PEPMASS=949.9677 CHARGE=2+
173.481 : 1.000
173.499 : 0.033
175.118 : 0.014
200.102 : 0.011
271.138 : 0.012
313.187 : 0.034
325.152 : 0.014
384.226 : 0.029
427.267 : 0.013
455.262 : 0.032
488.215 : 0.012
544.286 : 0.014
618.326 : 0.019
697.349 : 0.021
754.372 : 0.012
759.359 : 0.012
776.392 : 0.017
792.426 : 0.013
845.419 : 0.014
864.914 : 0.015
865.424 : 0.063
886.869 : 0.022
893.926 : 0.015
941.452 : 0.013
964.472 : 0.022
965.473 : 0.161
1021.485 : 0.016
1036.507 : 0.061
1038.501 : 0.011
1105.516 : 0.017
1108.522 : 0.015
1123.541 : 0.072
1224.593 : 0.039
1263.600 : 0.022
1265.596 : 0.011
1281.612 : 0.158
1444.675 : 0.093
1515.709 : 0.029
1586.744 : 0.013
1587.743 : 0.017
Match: ALQAAYGTSAPSM[+31.9898]TSAALR
Confidence: medium, 80%
Competing matches: none
Precursor neutral mass: 1897.921 Da
Explained peaks:
175.118 → y1
271.138 → int(QAA)
313.187 → b3
384.226 → b4
427.267 → a5
455.262 → b5
618.326 → b6
759.359 → b8-NH3
776.392 → b8
845.419 → b9-H2O
941.452 → parent-NH3++
965.473 → y9
1036.507 → y10
1123.541 → y11
1224.593 → y12
1263.600 → y13-H2O
1281.612 → y13
1444.675 → y14
1515.709 → y15
1586.744 → y16
1587.743 → y16 M+1

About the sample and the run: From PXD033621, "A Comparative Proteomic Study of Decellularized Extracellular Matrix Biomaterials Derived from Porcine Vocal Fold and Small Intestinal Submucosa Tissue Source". Organism: Sus scrofa. Sample conditions: material: small intestinal submucosa; treatment: decellularized (commercial). Cleavage enzyme: trypsin. The mass spectrometer used for acquisition was Orbitrap Fusion.